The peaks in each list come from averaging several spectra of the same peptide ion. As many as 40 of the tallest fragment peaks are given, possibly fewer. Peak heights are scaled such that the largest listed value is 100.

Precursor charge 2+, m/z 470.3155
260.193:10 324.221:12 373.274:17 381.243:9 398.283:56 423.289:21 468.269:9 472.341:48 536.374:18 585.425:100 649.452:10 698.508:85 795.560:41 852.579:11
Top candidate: SGPLIVLLK 0.99
PTMs: none
Chemical formula: C45H82N10O11
Theoretical neutral mass: 938.6165 Da
Explained intensity: 98%
Backbone bonds with an ion: 7 of 8
Order not shown by the fragments: L8-K9
Peak labels:
* 260.193 = y2
* 373.274 = y3
* 472.341 = y4
* 585.425 = y5
* 698.508 = y6
* 795.560 = y7
* 398.283 = y7²⁺
* 852.579 = y8
* 324.221 = PLI internal
* 381.243 = GPLI internal
* 423.289 = PLIV internal
* 536.374 = PLIVL internal
* 649.452 = PLIVLL internal

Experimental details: Sample organism: Zea mays. Fragmentation technique: CID.